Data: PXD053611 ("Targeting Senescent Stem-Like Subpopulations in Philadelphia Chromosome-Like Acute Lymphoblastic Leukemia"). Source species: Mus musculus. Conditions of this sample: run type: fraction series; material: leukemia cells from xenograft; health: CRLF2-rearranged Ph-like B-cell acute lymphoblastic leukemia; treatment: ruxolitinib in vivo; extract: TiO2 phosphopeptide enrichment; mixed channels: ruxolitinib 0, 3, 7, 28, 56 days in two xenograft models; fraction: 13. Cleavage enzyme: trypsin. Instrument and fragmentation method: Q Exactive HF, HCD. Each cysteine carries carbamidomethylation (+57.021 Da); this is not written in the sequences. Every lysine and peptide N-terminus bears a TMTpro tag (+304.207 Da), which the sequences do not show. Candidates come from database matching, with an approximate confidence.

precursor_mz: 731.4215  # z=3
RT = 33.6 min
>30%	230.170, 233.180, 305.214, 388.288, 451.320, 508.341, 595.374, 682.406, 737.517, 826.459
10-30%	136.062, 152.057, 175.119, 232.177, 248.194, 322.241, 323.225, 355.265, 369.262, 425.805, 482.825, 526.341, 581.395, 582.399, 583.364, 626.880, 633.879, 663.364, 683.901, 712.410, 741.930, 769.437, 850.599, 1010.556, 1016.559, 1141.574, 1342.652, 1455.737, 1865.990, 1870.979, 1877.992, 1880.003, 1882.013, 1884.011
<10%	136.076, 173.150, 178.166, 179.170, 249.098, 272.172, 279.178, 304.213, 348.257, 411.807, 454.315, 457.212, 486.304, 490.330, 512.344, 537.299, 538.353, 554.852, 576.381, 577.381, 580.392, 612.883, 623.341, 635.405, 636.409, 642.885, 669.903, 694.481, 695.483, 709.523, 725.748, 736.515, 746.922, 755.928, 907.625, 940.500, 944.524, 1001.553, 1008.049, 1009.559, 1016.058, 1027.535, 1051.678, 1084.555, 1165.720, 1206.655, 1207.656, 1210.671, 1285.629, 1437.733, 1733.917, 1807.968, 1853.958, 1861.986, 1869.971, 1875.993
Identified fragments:
y1 451.320
y2 508.341
y3 595.374
y4 682.406
y5 769.437
y6 826.459
y7 940.500
y8 1027.535
y9 1084.555
y10 1141.574
y12 1285.629
y13 1342.652
y14 1455.737
b1 737.517
b1++ 369.262
b2 850.599
b2++ 425.805
b3 907.625
b3++ 454.315
b4++ 482.825
b5 1051.678
b5++ 526.341
b6++ 554.852
b7 1165.720
b7++ 583.364
b8++ 626.880
b9++ 683.901
b10++ 712.410
b11++ 755.928
y2-H2O 490.330
y14-H2O 1437.733
b11-H2O++ 746.922
a1 709.523
prec-NH3+++ 725.748
tag ion 305.214
Best match: KLGGSGGSNGSSSGK
Estimated confidence: confident, 99%
Chemical formula: C73[13C]21H161N21[15N]6O31; Precursor error: +2.2 ppm; Cleavages seen: 14 of 14; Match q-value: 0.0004; Protein: RNA-binding protein 15 (Rbm15, Q0VBL3); Residues: 73-87; Protein's organism: Mus musculus; Order not fixed by the main ion series: none